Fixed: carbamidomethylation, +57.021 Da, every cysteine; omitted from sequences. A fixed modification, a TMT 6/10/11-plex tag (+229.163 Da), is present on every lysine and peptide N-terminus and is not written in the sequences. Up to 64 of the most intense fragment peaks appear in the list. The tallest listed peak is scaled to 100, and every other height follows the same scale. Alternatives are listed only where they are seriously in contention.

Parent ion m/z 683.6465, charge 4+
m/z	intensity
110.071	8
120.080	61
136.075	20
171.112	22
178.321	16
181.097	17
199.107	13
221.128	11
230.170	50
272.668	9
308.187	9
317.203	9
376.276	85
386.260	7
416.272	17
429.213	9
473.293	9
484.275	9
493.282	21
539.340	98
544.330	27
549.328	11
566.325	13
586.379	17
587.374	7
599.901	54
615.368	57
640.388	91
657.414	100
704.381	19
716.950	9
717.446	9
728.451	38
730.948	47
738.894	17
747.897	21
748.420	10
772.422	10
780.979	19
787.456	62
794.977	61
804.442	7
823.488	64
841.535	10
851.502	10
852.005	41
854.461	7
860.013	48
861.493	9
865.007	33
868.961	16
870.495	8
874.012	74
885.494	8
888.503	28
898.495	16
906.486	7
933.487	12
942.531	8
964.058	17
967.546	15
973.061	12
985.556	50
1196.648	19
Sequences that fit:
1. SVQALIKDFQGTPTFTYK - secure
Intensity explained: 76% | Bonds covered: 17 of 17 | Taxon: Homo sapiens | Observed mass: 2730.557 Da
Ions assigned: imm F 120.080 | imm Y 136.075 | internal-TP-CO 171.112 | internal-TP-H2O 181.097 | internal-TP 199.107 | whole tag 230.170 | b1 317.203 | y1 376.276 | b2 416.272 | internal-KD 473.293 | y6-H2O(2+) 484.275 | y6(2+) 493.282 | y2 539.340 | b3 544.330 | internal-IKD 586.379 | a4 587.374 | b7(2+) 599.901 | b4 615.368 | y3 640.388 | b8(2+) 657.414 | b5 728.451 | b9(2+) 730.948 | internal-KDFQ 748.420 | y4 787.456 | b10(2+) 794.977 | b11(2+) 823.488 | b6 841.535 | b12-H2O(2+) 865.007 | y5-H2O 870.495 | b12(2+) 874.012 | y5 888.503 | b14-H2O(2+) 964.058 | y6-H2O 967.546 | b14(2+) 973.061 | y6 985.556

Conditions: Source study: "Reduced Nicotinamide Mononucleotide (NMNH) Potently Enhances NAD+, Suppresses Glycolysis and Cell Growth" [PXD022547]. Sample organism: Homo sapiens. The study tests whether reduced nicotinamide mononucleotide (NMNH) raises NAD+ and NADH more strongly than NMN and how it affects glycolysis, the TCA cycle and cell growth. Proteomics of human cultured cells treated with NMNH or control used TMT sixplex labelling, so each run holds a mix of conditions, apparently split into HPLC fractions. The sample: material: cultured cells. Digestion protease: trypsin. Data were collected with HCD fragmentation on Orbitrap Fusion Lumos.